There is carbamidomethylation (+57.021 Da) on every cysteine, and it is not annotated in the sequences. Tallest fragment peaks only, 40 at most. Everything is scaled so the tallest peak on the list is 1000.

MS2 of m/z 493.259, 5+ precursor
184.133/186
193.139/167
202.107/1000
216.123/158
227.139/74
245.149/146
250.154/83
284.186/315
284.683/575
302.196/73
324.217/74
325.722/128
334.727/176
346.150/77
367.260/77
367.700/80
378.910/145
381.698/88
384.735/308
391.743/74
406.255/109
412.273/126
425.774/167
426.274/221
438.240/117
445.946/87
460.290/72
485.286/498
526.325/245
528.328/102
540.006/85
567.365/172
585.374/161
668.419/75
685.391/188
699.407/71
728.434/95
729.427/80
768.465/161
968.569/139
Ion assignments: 381.70 is b6²⁺, 438.24 is b7²⁺ +L, 227.14 is y2-NH3
Matches:
1. REEHPLLYLYYEELKQNPK | 60%
2. something unlisted | 40%

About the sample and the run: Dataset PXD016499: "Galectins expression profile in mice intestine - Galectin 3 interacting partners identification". Sample source (organism): Mus musculus. Sample conditions: strain: C57BL/6; material: jejunum enterocytes. The peptides result from digestion with trypsin. Precursor fragmentation: HCD.